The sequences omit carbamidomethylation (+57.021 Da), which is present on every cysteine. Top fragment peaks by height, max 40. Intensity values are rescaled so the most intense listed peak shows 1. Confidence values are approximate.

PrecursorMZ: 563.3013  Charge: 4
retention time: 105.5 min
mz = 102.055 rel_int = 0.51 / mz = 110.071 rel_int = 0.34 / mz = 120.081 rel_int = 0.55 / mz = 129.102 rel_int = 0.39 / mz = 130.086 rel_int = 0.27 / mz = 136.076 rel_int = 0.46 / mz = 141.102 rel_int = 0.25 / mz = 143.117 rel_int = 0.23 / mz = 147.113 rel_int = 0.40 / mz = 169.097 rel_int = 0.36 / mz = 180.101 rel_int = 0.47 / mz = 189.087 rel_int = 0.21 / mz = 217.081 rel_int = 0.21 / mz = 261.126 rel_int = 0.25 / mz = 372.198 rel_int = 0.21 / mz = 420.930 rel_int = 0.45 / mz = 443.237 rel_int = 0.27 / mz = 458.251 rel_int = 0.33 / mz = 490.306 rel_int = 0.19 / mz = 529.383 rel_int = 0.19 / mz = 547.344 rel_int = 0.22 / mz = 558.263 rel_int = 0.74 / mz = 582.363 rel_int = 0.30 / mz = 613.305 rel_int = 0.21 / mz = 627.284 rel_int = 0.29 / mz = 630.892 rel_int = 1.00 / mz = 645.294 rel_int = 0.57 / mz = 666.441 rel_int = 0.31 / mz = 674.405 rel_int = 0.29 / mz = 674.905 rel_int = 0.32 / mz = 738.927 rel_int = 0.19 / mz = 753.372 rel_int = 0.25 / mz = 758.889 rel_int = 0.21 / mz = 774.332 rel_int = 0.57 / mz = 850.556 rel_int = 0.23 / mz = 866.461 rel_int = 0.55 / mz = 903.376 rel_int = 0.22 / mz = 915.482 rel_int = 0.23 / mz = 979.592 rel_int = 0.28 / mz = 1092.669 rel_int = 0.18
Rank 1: RGSAADSEESPAIEAIHLLRK, confident
Modified residues: none | Formula: C95H160N30O33 | Calculated monoisotopic mass: 2249.1764 Da | Precursor error: -0.1 ppm | Matched intensity: 71% | Backbone bonds with an ion: 14 of 20 | Taxon: Homo sapiens | Measured neutral mass: 2249.176 Da | Order not fixed by the main ion series: R1-A4, A15-I16, L18-R20
Ion assignments: {"y11(2+)": 630.892, "b6": 558.263, "b7": 645.294, "b8": 774.332, "E immonium": 102.055, "y11(3+)": 420.930, "y1": 147.113, "y1-H2O": 129.102, "internal PA": 169.097, "H immonium": 110.071, "y12(2+) 13C": 674.905, "y5": 666.441, "y10(2+)": 582.363, "b7-H2O": 627.284, "y12(2+)": 674.405, "y8": 979.592, "y1-NH3": 130.086, "b5": 443.237, "internal PA-CO": 141.102, "y7": 850.556, "b9": 903.376, "internal SE": 217.081, "internal SE-CO": 189.087, "b4": 372.198, "y13(2+)": 738.927, "y8(2+)": 490.306, "y4": 529.383, "y9": 1092.669}

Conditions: Sample from Homo sapiens. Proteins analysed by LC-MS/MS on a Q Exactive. Sample conditions: method: Q Exactive, LC-MS/MS. Fragmentation technique: HCD.